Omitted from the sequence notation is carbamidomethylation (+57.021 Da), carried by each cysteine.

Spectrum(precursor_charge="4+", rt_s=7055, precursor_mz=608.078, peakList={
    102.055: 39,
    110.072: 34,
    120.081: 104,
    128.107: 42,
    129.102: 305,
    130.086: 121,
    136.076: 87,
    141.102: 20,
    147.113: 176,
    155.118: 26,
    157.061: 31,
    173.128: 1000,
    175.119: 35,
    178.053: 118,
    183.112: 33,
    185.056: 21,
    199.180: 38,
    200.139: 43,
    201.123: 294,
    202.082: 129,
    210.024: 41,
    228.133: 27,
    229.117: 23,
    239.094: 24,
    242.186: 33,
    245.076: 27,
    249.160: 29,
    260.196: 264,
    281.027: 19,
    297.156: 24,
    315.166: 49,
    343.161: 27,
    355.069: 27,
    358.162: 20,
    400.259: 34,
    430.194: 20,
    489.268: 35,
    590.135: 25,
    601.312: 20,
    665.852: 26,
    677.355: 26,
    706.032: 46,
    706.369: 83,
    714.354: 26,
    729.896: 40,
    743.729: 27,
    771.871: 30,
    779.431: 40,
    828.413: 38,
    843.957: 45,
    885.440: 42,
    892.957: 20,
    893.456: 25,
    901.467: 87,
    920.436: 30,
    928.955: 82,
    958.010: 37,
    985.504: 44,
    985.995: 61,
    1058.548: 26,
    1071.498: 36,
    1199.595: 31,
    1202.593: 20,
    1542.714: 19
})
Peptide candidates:
  SLLSNLDEVKKEREGLENDLK (0.99)
PTMs: none; Elemental formula: C103H177N29O38; Calculated mass: 2428.2809 Da; Explained intensity: 73%; Bond coverage: 12 of 20; Source protein: Programmed cell death 6-interacting protein (PDCD6IP, Q8WUM4); Organism: Homo sapiens; Measured neutral mass: 2428.283 Da; Order not shown by the fragments: S1-L2, S4-N5, E12-E17, N18-D19
Peak annotations: 102.055 -> immonium E; 129.102 -> y1-H2O; 130.086 -> y1-NH3; 147.113 -> y1; 173.128 -> a2; 183.112 -> b2-H2O; 200.139 -> internal-NL-CO; 201.123 -> b2; 202.082 -> internal-SN; 228.133 -> internal-NL; 229.117 -> internal-LD; 242.186 -> y2-H2O; 245.076 -> internal-DE; 260.196 -> y2; 297.156 -> internal-LSN-H2O; 315.166 -> internal-LSN; 343.161 -> internal-NLD; 358.162 -> internal-LDE; 430.194 -> internal-SNLD; 489.268 -> y4; 601.312 -> y15³⁺; 665.852 -> y11²⁺; 706.032 -> y18³⁺; 706.369 -> y18³⁺ iso1; 729.896 -> y12²⁺; 743.729 -> y19³⁺; 779.431 -> y13²⁺; 843.957 -> y14²⁺; 892.957 -> y15-NH3²⁺; 893.456 -> y15-NH3²⁺ iso1; 901.467 -> y15²⁺; 958.010 -> y16²⁺; 1058.548 -> y18²⁺; 1202.593 -> y10

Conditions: Source organism: Homo sapiens. The proteins were cleaved with trypsin. Peptide fragmentation: HCD.